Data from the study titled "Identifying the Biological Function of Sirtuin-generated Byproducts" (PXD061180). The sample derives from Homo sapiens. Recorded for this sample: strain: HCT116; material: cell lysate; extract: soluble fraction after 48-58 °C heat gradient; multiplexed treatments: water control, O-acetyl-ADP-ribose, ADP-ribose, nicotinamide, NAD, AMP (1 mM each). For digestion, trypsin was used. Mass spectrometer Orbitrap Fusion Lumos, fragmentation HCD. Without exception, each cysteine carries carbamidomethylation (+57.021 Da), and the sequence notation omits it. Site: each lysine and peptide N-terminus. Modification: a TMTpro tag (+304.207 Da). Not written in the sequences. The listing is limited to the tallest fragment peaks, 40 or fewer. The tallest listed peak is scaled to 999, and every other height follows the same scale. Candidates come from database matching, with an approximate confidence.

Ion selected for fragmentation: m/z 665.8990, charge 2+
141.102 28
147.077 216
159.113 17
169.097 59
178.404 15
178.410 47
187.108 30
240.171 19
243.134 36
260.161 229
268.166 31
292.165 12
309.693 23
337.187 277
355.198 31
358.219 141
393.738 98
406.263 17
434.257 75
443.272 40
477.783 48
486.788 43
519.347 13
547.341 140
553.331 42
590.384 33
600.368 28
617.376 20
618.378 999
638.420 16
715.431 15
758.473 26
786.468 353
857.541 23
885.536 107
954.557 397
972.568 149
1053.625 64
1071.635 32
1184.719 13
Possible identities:
  ELAPAVSVLQ [very high, 99%]
Formula: C54[13C]7H104N12[15N]2O18
Mass error: +0.4 ppm
Bond coverage: 9 of 9
Cleavage: one end was not made by the enzyme
Stretches of unproven order: none
Peak assignments: internal AP-CO = 141.10 | y1+ = 147.08 | internal VS-CO = 159.11 | internal AP = 169.10 | internal VS = 187.11 | y2-NH3+ = 243.13 | y2+ = 260.16 | internal PAV = 268.17 | internal PAVS = 355.20 | a1+ = 406.26 | b1+ = 434.26 | a2+ = 519.35 | b2+ = 547.34 | a3+ = 590.38 | b3-H2O+ = 600.37 | b3+ = 618.38 | b4+ = 715.43 | a5+ = 758.47 | b5+ = 786.47 | a6+ = 857.54 | b6+ = 885.54 | b7-H2O+ = 954.56 | b7+ = 972.57 | b8-H2O+ = 1053.63 | b8+ = 1071.64 | b9+ = 1184.72